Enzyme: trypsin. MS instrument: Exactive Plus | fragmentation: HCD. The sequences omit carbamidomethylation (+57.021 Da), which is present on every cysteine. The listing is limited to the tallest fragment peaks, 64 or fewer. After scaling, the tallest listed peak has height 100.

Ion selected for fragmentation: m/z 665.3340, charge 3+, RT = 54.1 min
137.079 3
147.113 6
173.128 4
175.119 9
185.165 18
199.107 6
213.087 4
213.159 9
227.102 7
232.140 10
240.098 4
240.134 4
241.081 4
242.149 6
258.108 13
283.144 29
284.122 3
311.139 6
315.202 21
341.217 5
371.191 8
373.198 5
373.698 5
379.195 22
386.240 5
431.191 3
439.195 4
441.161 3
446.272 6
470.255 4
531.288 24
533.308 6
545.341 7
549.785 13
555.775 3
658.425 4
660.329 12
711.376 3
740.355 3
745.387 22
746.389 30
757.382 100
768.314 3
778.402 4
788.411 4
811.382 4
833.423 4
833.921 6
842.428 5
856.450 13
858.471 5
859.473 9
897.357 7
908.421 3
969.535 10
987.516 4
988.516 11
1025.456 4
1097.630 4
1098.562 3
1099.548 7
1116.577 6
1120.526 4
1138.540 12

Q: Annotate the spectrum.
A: {"175.119": "y1 +R", "232.140": "y2 +G", "531.288": "y5 +GIE", "660.329": "y6 +E", "757.382": "y7 +P", "379.195": "y7²⁺", "856.450": "y8 +V", "969.535": "y9 +L", "1097.630": "y10 +K", "778.402": "y14²⁺", "842.428": "y15²⁺ +Q", "311.139": "b2 +YF", "439.195": "b3 +Q", "768.314": "b6 +EEA", "897.357": "b7 +E", "1025.456": "b8 +K", "1138.540": "b9 +L", "740.355": "y7-NH3", "833.423": "y15-H2O²⁺", "833.921": "y15-NH3²⁺", "1120.526": "b9-H2O", "283.144": "a2", "199.107": "PE-CO internal", "227.102": "PE internal", "240.098": "QE-H2O internal", "258.108": "QE internal", "284.122": "PEG internal"}

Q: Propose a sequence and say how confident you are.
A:
- YFQEEAEKLVPEGIEGR	99%
Probable second peptide in the scan: VLQELPDFAPAK (2+), giving y1 147.113, b2 213.159, y3 315.202, b3 341.217, y4 386.240, y5 533.308, y7 745.387, y8 858.471, y9 987.516